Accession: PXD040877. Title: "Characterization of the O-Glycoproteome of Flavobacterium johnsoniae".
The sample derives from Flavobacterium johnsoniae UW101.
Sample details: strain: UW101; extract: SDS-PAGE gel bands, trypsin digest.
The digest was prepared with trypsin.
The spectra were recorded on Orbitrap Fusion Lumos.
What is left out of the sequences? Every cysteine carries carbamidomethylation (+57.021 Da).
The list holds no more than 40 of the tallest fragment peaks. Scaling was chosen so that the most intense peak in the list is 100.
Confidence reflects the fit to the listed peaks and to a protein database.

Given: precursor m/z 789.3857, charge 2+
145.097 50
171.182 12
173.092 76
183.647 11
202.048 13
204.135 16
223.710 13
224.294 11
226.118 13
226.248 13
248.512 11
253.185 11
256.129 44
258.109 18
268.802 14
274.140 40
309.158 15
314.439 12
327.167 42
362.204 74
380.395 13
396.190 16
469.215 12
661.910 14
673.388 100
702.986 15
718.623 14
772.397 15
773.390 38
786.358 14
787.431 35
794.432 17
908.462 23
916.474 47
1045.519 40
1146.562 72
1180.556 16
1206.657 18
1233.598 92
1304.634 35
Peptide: TATASTEENPTLSAGK [near certain]
Modified residues: none | Precursor error: -0.8 ppm | Matched intensity: 66% | Cleavages seen: 10 of 15 | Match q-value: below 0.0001 | Taxon: Flavobacterium johnsoniae | Order taken from the database: T1-A2, P10-L12, S13-A14, G15-K16
Assignments: y7 (673.388), y12 (1233.598), b2 (173.092), y4 (362.204), y11 (1146.562), a2 (145.097), y9 (916.474), b3-18 (256.129), b4-18 (327.167), b3 (274.140), y10 (1045.519), y8 (787.431), y13 (1304.634), y2 (204.135)